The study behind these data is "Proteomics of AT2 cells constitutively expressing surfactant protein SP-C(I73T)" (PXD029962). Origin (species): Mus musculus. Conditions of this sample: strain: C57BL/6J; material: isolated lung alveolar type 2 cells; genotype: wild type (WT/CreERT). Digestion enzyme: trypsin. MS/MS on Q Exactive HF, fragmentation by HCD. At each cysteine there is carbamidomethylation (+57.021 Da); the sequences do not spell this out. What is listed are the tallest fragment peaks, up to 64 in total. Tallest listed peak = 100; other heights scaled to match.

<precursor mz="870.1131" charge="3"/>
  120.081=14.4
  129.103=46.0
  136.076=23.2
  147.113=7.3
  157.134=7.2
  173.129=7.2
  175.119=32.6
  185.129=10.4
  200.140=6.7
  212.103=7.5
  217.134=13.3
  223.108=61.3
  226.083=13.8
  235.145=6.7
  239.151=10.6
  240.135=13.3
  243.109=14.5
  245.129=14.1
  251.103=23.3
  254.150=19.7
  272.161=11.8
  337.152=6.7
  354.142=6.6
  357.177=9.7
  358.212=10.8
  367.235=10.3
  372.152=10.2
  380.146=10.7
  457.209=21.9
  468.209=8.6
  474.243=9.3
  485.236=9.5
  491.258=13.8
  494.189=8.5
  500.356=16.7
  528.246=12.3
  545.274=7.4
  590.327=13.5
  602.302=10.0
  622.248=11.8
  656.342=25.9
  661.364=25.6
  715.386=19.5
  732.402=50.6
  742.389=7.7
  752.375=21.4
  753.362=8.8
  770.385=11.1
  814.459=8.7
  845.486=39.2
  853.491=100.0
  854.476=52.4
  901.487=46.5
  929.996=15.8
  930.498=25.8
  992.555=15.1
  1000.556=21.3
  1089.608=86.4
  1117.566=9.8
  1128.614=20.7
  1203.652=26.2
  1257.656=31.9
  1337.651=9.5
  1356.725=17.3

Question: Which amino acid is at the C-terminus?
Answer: Arginine [R].

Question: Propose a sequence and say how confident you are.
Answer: SYENQKPPFDAKNPFLAAVTTNR
Certainty: confident
Other candidates: -

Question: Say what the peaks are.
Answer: 120.081 imm F; 136.076 imm Y; 175.119 y1; 223.108 a2; 251.103 b2; 254.150 int AVT-H2O; 272.161 int AVT; 354.142 int ENQ-H2O; 358.212 int PFL; 372.152 int ENQ; 380.146 b3; 457.209 int PPFD; 491.258 y4; 494.189 b4; 528.246 int PPFDA; 590.327 y5; 622.248 b5; 656.342 int PPFDAK; 661.364 y6; 732.402 y7; 845.486 y8; 929.996 y17++; 930.498 y17++ 13C; 992.555 y9; 1089.608 y10; 1203.652 y11

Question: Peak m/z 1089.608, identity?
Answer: m/z 1089.608 corresponds to y10, i.e. the last 10 residues (PFLAAVTTNR), charge 1+.